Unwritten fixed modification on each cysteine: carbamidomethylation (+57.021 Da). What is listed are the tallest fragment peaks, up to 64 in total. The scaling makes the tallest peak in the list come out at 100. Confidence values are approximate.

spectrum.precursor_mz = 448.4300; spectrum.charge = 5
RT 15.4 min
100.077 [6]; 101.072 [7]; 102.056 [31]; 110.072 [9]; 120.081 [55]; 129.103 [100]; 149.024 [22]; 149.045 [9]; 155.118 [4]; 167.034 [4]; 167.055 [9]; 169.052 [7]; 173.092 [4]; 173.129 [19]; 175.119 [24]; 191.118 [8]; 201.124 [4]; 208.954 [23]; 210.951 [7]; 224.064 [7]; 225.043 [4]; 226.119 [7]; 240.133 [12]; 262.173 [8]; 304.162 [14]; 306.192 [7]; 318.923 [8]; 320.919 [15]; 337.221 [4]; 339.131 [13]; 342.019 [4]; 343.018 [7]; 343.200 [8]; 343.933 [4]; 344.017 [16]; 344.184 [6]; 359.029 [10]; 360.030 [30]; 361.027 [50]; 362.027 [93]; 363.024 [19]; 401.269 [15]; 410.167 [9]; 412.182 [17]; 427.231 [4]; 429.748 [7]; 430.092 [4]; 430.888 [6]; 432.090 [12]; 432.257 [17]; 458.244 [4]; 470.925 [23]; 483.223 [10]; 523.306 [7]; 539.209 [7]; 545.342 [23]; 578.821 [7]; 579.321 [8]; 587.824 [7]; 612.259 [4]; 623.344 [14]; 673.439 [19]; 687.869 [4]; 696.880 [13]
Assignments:
y1	175.119
y2	304.162
y3	432.257
y4	545.342
y5	673.439
y5^2	337.221
y6^2	401.269
y7^3	306.192
y8^2	523.306
y9^2	587.824
y10^2	623.344
y11^2	696.880
y9-18^2	578.821
y9-17^2	579.321
y11-18^2	687.869
immonium E	102.056
immonium F	120.081
Interpretation: [Acetyl]-M[Oxidation]VNDAEKFAEEDKKLKER
Reliability: probable
Lower-ranked matches: none in contention
Formula: C95H156N26O34S | Monoisotopic mass: 2237.0998 Da | Precursor mass error: +6.2 ppm | Taxon: Homo sapiens | Precursor neutral mass: 2237.114 Da

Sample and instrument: This sample is of Homo sapiens origin. Conditions of this sample: material: peripheral blood mononuclear cells; treatment: inflammatory stimulation; extract: cytoplasmic protein fraction; method: Q Exactive, shotgun LC-MS/MS. Proteins were proteolysed with trypsin. Fragmentation technique: HCD.